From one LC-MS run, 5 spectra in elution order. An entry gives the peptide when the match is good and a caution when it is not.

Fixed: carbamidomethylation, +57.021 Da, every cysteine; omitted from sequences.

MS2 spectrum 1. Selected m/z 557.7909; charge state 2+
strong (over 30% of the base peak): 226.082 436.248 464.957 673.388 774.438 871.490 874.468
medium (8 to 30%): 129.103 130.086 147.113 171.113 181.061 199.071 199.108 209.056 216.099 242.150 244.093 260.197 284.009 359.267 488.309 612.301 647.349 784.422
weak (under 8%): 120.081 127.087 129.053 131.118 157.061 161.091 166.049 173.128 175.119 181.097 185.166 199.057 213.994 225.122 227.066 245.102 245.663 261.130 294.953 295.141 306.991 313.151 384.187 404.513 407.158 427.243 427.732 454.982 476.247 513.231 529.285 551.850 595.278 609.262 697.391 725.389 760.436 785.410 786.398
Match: Q(deam)NPTNAEVLK
Assignment confidence: favoured, 70%
Alternative assignments: QN(deam)PTNAEVLK - outside chance, 25%
Fragment ions for the leading candidate:
129.103: y1-H2O
130.086: y1-NH3
147.113: y1
171.113: internal PT-CO
181.097: internal PT-H2O
199.108: internal PT
216.099: a2
226.082: b2-H2O
227.066: b2-NH3
244.093: b2
260.197: y2
313.151: a3
359.267: y3
384.187: internal PTNA
427.243: y8-H2O^2
427.732: y8-NH3^2
436.248: y8^2
488.309: y4
513.231: internal PTNAE
609.262: b6-H2O
612.301: internal PTNAEV
673.388: y6
774.438: y7
871.490: y8

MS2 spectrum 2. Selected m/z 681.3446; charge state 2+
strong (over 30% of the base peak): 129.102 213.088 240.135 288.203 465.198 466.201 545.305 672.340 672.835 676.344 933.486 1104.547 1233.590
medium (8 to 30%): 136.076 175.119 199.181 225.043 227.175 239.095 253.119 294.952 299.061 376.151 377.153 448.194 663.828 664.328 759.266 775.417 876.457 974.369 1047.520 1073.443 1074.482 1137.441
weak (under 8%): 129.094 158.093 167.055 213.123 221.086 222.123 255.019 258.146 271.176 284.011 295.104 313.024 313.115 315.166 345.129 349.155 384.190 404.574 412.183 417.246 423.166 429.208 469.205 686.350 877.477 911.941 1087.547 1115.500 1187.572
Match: KEGNGTVMGAELR
Assignment confidence: uncertain, 50%
Alternative assignments: KEGNGTVMGAEIR - uncertain, 50%
Fragment ions for the leading candidate:
158.093: y1-NH3
175.119: y1
240.135: b2-H2O
258.146: b2
271.176: y2-NH3
288.203: y2
315.166: b3
412.183: b4-NH3
417.246: y3
429.208: b4
469.205: b5-NH3
545.305: y5
672.340: p-H2O^2
672.835: p-NH3^2
676.344: y6
686.350: b7
775.417: y7
876.457: y8
933.486: y9
1047.520: y10
1074.482: b11
1104.547: y11
1187.572: b12
1233.590: y12

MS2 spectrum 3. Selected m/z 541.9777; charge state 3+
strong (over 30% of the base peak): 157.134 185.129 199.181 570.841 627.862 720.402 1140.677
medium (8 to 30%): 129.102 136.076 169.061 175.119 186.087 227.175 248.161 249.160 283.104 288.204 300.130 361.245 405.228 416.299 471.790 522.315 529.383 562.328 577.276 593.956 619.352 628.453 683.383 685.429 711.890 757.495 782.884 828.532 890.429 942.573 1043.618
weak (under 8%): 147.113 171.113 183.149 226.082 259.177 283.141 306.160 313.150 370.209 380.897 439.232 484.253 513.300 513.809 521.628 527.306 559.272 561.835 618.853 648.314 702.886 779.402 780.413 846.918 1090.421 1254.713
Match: ALGQNPTNAEVLKVLG
Assignment confidence: probable, 90%
Mods: none; Molecular formula: C71H122N20O23; Precursor error: +7.4 ppm
Fragment ions:
157.134: a2
171.113: y2-H2O
185.129: b2
186.087: internal GQ
370.209: b4
416.299: y4
471.790: y9^2
484.253: b5
513.300: y10-H2O^2
513.809: y10-NH3^2
522.315: y10^2
529.383: y5
561.835: y11-H2O^2
562.328: y11-NH3^2
570.841: y11^2
618.853: y12-H2O^2
619.352: y12-NH3^2
627.862: y12^2
628.453: y6
683.383: y13-NH3^2
711.890: y14-NH3^2
720.402: y14^2
757.495: y7
828.532: y8
942.573: y9
1043.618: y10
1140.677: y11
1254.713: y12

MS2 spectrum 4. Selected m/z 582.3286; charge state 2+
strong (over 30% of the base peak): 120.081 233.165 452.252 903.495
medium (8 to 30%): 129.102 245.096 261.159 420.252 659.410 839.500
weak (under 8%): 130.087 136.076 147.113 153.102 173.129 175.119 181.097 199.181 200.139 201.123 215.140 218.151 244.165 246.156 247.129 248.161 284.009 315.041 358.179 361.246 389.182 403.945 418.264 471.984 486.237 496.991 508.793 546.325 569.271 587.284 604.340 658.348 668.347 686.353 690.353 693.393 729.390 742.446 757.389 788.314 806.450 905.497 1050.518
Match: FLPM(ox)LQTVAK
Assignment confidence: secure, 99%
Mods: oxidation on M4; Molecular formula: C54H90N12O14S; Precursor error: +0.5 ppm
Fragment ions:
120.081: imm(F)
129.102: y1-H2O
130.087: y1-NH3
147.113: y1
200.139: y2-H2O
201.123: y2-NH3
218.151: y2
233.165: a2
245.096: internal PM(ox)
261.159: b2
358.179: internal LPM(ox)
418.264: y4
420.252: y8-CH4SO^2
452.252: y8^2
486.237: internal PM(ox)LQ
508.793: y9^2
546.325: y5
587.284: internal PM(ox)LQT
659.410: y6
686.353: internal PM(ox)LQTV
742.446: y7-CH4SO
806.450: y7
839.500: y8-CH4SO
903.495: y8

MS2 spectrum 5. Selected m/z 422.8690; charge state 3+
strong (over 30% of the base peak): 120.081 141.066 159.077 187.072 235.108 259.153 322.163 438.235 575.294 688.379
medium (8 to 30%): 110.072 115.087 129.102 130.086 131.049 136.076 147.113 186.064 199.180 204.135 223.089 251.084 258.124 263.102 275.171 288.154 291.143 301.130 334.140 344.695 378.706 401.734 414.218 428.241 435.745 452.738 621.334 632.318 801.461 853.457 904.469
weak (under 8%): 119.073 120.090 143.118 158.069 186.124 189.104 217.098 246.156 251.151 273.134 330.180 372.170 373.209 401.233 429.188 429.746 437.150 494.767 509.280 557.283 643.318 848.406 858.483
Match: (carb)-DFCIIHYAGK
Assignment confidence: secure, 99%
Mods: carbamylation on the N-terminus; Molecular formula: C57H83N15O16S; Precursor error: -0.9 ppm
Fragment ions:
110.072: imm(H)
120.081: imm(F)
129.102: y1-H2O
130.086: y1-NH3
136.076: imm(Y)
147.113: y1
186.124: y2-H2O
204.135: y2
275.171: y3
288.154: y5^2
344.695: y6^2
372.170: internal HYA
401.233: y7^2
401.734: y7^2 isotope
429.188: internal HYAG
438.235: y4
575.294: y5
688.379: y6
801.461: y7

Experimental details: Derived from Homo sapiens. Which fragmentation method? HCD.